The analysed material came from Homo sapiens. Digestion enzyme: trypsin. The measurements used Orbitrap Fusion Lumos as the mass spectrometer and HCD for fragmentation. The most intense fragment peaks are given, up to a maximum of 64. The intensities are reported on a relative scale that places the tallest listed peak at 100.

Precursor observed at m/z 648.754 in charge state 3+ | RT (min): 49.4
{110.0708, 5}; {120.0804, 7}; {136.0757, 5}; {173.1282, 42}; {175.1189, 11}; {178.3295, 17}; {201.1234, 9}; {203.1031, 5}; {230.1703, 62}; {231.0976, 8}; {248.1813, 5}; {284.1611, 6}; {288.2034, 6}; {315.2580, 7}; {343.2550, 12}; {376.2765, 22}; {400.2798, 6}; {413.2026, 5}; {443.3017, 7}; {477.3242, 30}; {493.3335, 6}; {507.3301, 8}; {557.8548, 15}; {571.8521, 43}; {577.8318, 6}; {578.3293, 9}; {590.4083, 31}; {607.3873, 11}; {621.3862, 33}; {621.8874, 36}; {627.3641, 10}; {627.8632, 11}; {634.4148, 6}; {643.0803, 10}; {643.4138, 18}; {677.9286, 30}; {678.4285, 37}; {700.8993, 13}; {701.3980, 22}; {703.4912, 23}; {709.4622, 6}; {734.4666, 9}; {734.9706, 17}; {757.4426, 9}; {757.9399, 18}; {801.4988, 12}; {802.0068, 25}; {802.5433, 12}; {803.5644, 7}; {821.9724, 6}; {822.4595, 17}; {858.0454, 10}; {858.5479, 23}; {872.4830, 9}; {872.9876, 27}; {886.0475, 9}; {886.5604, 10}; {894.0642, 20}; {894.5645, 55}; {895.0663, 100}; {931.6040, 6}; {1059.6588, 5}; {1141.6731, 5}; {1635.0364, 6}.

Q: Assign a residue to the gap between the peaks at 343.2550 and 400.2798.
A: The peaks are 57.0248 apart, matching glycine (G) with residue mass 57.0215.

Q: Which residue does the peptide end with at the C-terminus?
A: That is lysine (K).

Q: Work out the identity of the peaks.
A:
- cleaved tag, 230.1703
- a1, 315.2580
- b1, 343.2550
- y1, 376.2765
- b2, 400.2798
- b4++, 443.3017
- y2, 477.3242
- b5++, 507.3301
- b6++, 571.8521
- y3, 590.4083
- b7++, 621.3862
- b7++ iso1, 621.8874
- precursor-NH3+++, 643.0803
- precursor-NH3+++ iso1, 643.4138
- b8++, 677.9286
- b8++ iso1, 678.4285
- y4, 703.4912
- b9++, 734.4666
- y10++, 801.4988
- y6, 931.6040
- y7, 1059.6588

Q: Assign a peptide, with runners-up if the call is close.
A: [+229.1629]-LGQK[+229.1629]QEVIITK[+229.1629]
Assignment confidence: 0.99
Next best: none in contention

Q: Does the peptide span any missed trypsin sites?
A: Uncut after K4; total 1.

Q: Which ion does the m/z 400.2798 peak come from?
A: The signal at m/z 400.2798 is annotated b2: the first 2 residues (LG), charge 1+.

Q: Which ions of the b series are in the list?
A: b1, b2, b4, b5, b6, b7, b8 and b9.

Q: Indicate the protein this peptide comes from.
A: Helicase-like transcription factor (HLTF, Q14527), residues 949 to 959.